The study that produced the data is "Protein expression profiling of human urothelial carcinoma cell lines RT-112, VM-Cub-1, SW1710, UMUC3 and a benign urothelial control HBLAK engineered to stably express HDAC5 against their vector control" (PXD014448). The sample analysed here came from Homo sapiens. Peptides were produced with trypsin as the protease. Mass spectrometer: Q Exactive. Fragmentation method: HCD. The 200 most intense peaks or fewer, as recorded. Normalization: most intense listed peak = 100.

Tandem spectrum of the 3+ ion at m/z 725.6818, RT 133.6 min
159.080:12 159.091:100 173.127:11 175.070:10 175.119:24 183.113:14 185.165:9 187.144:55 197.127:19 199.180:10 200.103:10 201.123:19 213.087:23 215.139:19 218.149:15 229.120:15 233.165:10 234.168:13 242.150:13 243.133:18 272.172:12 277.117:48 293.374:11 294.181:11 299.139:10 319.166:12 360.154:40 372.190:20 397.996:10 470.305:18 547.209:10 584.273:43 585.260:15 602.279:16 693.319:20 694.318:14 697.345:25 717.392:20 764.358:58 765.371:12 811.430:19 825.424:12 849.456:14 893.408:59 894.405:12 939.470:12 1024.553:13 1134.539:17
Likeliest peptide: (-17.03)-QIFETIYYGALEASC(+57.02)DLAK (90%)
Formula: C99H147N21O32S
Monoisotopic mass: 2174.0242 Da
Precursor mass error: -0.3 ppm
Intensity explained: 28%
Backbone bonds with an ion: 6 of 18
Neutral mass: 2174.024 Da
Stretches of unproven order: Q1-F3, E4-T5, I6-Y8, G9-E12, S14-L17, A18-K19
Fragment ions:
ion	m/z
y2+	218.15
y6+	693.32
y7+	764.36
y11+	1134.54
b3+	372.19
b5+	602.28
y2-NH3+	201.12
b5-H2O+	584.27
b6-H2O+	697.35
a2+	197.13
int. GAL	242.15
y6+ iso1	694.32